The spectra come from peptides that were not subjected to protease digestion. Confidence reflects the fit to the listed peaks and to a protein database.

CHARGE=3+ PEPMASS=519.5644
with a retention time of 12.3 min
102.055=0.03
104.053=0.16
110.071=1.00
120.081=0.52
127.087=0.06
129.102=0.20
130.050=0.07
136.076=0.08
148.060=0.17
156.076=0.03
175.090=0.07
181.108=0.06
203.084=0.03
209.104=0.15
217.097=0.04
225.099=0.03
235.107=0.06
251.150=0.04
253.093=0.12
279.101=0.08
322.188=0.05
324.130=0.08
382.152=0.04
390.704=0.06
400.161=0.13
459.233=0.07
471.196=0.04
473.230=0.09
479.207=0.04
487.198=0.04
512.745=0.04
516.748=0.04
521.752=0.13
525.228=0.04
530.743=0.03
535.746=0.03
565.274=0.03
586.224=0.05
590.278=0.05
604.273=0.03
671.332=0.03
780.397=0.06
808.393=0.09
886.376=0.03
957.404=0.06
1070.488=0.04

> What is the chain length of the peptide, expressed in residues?
14 amino acid residues.

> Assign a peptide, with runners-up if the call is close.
{"FDHADKGDALHAME": "99%"}

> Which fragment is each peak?
148.060 (y1), 279.101 (y2), 487.198 (y4), 400.161 (b3), 471.196 (b4), 586.224 (b5), 886.376 (b8), 957.404 (b9), 479.207 (b9++), 1070.488 (b10), 535.746 (b10++), 604.273 (b11++), 130.050 (y1-H2O), 382.152 (b3-H2O), 235.107 (a2), 175.090 (AM-CO internal), 181.108 (HA-CO internal), 203.084 (AM internal), 209.104 (HA internal), 225.099 (DH-CO internal), 251.150 (LH internal), 253.093 (DH internal), 322.188 (ALH internal), 324.130 (DHA internal), 102.055 (E immonium), 104.053 (M immonium), 110.071 (H immonium), 120.081 (F immonium)

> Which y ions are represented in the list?
y1, y2 and y4.

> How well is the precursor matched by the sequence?
theoretical_mz=519.5648; error=-0.8 ppm.

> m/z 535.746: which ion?
m/z 535.746 corresponds to b10++, i.e. the first 10 residues (FDHADKGDAL), charge 2+.